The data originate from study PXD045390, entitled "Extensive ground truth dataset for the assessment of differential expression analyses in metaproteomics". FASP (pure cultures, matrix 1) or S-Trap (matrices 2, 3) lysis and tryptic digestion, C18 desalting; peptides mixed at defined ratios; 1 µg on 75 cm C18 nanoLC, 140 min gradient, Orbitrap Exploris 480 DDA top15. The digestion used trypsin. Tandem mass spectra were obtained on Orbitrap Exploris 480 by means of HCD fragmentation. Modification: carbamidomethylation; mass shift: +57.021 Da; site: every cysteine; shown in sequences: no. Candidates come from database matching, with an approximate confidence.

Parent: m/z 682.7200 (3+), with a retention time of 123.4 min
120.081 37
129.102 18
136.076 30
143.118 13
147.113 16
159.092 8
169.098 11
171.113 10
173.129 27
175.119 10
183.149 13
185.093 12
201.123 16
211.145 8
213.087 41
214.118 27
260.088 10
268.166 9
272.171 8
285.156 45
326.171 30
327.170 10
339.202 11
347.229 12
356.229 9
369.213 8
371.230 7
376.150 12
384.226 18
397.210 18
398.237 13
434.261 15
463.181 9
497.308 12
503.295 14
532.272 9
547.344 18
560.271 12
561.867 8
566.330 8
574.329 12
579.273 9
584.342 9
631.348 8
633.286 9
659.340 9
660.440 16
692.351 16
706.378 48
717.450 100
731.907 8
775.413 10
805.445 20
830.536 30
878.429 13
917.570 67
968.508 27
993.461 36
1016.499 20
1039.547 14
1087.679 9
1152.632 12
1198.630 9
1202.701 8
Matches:
* VNAVLSPYDGLSIGIISSLK: almost certain
Calculated monoisotopic mass: 2045.1409 Da
Precursor error: -1.3 ppm
Matched intensity: 55%
Bonds covered: 16 of 19
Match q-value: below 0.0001
Precursor neutral mass: 2045.138 Da
Ions assigned: 147.11 is y1 | 347.23 is y3 | 434.26 is y4 | 547.34 is y5 | 660.44 is y6 | 717.45 is y7 | 830.54 is y8 | 917.57 is y9 | 1087.68 is y11 | 1202.70 is y12 | 731.91 is y14^2+ | 214.12 is b2 | 285.16 is b3 | 384.23 is b4 | 497.31 is b5 | 584.34 is b6 | 1016.50 is b10 | 129.10 is y1-H2O | 566.33 is b6-H2O | 356.23 is a4 | 143.12 is internal AV-CO | 171.11 is internal AV | 173.13 is internal LS-CO | 185.09 is internal SP | 201.12 is internal LS | 371.23 is internal AVLS | 376.15 is internal PYD | 398.24 is internal NAVL | 463.18 is internal SPYD | 633.29 is internal PYDGLS | 136.08 is Imm-Y